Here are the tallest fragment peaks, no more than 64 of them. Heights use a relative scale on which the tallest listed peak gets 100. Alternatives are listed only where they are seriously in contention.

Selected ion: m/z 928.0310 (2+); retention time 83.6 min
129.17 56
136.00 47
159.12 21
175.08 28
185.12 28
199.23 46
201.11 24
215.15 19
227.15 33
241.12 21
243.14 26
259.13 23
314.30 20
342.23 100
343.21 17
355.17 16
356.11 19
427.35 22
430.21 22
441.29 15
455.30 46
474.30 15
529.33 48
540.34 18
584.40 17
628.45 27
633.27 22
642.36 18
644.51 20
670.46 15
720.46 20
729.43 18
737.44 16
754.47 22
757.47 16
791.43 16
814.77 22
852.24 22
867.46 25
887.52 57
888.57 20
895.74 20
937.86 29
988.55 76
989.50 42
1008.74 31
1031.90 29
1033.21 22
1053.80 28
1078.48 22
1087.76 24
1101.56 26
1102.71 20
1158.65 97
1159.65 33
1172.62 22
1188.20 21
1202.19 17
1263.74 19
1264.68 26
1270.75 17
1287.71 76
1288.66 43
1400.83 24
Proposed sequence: LLDLLEGLTGTSLPKER (very high, 99%)
Mods: none
Calculated monoisotopic mass: 1854.0462 Da
Error: +0.7 ppm
Neutral mass: 1854.047 Da
Stretches of unproven order: G10-T11, P14-E16
Annotation:
| m/z | ion |
|---|---|
| 342.23 | b3 |
| 1158.65 | y11 |
| 1287.71 | y12 |
| 988.55 | y9 |
| 887.52 | y8 |
| 529.33 | y4 |
| 455.30 | b4 |
| 199.23 | a2 |
| 1288.66 | y12+i |
| 989.50 | y9+i |
| 227.15 | b2 |
| 1159.65 | y11+i |
| 175.08 | y1 |
| 1101.56 | y10 |
| 867.46 | b8 |
| 1400.83 | y13 |
| 754.47 | b7 |
| 427.35 | a4 |
| 888.57 | y8+i |
| 314.30 | a3 |
| 1102.71 | y10+i |
| 644.51 | y12²⁺ |
| 540.34 | a5 |
| 729.43 | y6 |
| 642.36 | y5 |
| 757.47 | y14²⁺ |
| 737.44 | b7-NH3 |

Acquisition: Origin (species): Mus musculus. Experimental condition: strain: TX1072 female embryonic stem cell line or derived clone; material: embryonic stem cell nuclear extract; extract: anti-FLAG immunoprecipitation, on-bead digest. Cleaved with trypsin. Instrument: Orbitrap Fusion (fragmentation by HCD). Expect fragment mass errors of up to 0.5 m/z.